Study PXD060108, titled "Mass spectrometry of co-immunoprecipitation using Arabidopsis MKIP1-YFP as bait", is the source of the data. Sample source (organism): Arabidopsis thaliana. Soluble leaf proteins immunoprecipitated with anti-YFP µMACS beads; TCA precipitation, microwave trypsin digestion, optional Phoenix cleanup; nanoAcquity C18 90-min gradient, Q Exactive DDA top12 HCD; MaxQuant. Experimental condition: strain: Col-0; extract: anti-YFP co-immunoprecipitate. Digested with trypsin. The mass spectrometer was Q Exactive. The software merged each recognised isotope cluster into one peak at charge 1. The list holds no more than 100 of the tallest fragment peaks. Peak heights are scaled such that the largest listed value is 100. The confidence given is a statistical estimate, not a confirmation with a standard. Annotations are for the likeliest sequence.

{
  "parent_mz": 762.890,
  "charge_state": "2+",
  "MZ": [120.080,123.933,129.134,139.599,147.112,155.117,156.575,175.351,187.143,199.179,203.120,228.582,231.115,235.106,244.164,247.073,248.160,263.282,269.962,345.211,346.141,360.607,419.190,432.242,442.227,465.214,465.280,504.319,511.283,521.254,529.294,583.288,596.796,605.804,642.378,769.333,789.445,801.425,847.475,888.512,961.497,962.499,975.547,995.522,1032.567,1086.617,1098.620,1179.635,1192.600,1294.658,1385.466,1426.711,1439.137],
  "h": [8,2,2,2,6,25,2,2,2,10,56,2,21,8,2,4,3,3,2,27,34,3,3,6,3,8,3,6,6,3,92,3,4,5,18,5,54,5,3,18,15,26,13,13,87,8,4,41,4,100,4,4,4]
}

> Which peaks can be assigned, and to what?
- 147.11: y1 +K
- 248.16: y2 +T
- 345.21: y3 +P
- 432.24: y4 +S
- 529.29: y5 +P
- 642.38: y6 +L
- 789.45: y7 +F
- 888.51: y8 +V
- 975.55: y9 +S
- 1032.57: y10 +G
- 1179.64: y11 +F
- 1294.66: y12 +D
- 231.12: b2 +VM
- 346.14: b3 +D
- 511.28: y5-H2O
- 203.12: a2
- 247.07: int MD
- 120.08: imm(F)

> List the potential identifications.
{"VMDFGSVFLPSPTK": "confident"}

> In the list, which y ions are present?
y1, y2, y3, y4, y5, y6, y7, y8, y9, y10, y11 and y12.

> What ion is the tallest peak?
The peak at m/z 1294.658 comes from y12, that is, the last 12 residues (DFGSVFLPSPTK), charge 1+.

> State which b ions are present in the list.
b2 and b3.